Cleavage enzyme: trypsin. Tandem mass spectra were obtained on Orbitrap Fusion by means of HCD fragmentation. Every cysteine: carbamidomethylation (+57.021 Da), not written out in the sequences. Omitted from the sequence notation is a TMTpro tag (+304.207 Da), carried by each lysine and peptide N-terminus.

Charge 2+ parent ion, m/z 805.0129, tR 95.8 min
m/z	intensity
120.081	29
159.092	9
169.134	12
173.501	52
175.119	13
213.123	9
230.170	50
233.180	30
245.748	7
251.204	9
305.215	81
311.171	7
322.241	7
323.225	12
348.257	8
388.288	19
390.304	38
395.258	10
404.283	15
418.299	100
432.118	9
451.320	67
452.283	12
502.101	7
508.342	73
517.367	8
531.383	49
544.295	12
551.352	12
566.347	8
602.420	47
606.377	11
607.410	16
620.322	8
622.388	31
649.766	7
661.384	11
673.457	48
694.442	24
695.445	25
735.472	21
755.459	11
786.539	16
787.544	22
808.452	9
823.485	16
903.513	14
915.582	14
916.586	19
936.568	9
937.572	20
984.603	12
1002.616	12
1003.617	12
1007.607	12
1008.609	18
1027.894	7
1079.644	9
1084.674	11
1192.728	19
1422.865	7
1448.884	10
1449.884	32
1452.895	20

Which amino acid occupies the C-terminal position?
K, that is, lysine.

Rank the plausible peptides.
ILAALESVGK
Chance of being right: 99%

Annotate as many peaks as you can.
whole tag 305.215; a1+ 390.304; b1+ 418.299; y1+ 451.320; y2+ 508.342; b2+ 531.383; b3+ 602.420; y3+ 607.410; b4+ 673.457; y4+ 694.442; b5+ 786.539; y5+ 823.485; b6+ 915.582; y6+ 936.568; b7-H2O+ 984.603; b7+ 1002.616; b7+ isotope 1003.617; y7+ 1007.607